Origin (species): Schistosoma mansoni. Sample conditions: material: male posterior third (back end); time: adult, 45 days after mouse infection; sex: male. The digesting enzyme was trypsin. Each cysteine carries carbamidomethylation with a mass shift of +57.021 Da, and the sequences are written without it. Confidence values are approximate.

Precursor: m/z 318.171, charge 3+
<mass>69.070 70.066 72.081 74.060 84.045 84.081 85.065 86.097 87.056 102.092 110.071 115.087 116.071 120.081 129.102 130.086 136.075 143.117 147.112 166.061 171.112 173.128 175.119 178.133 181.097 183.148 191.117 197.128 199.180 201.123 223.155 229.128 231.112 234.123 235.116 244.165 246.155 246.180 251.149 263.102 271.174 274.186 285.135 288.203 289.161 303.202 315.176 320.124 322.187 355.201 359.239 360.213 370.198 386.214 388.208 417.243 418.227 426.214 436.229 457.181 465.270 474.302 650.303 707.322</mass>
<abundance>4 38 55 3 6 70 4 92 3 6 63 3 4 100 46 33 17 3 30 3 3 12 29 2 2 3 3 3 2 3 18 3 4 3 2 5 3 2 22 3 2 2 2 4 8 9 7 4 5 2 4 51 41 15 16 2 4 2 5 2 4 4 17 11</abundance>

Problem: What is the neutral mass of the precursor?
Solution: 951.491 Da; that is (m/z − 1.00728) times 3.

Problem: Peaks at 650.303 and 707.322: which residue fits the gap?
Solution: Gap 57.019: glycine (G), residue mass 57.021.

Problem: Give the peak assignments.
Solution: y(1) = 147.112, y(1)^2 = 74.060, y(2) = 246.180, y(3) = 303.202, y(4) = 418.227, b(2) = 251.149, b(3) = 388.208, b(5) = 650.303, b(6) = 707.322, y(1)-H2O = 129.102, y(1)-NH3 = 130.086, b(3)-H2O = 370.198, a(2) = 223.155, a(3) = 360.213, internal FD = 263.102, internal HF = 285.135, internal FDG = 320.124, internal HFDG = 457.181, imm(V) = 72.081, imm(K-NH3) = 84.081, imm(L/I) = 86.097, imm(H) = 110.071, imm(F) = 120.081

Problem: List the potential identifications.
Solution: HLHFDGVK (high, 99%)

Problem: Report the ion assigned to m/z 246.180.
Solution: The annotation at m/z 246.180 is y(2), which stands for the last 2 residues (VK), charge 1+.

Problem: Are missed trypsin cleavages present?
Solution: Zero.

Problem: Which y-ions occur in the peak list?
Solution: y1, y2, y3 and y4.

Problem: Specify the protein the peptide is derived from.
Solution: Alpha-1,4 glucan phosphorylase (A0A3Q0KNL7), residues 32 to 39.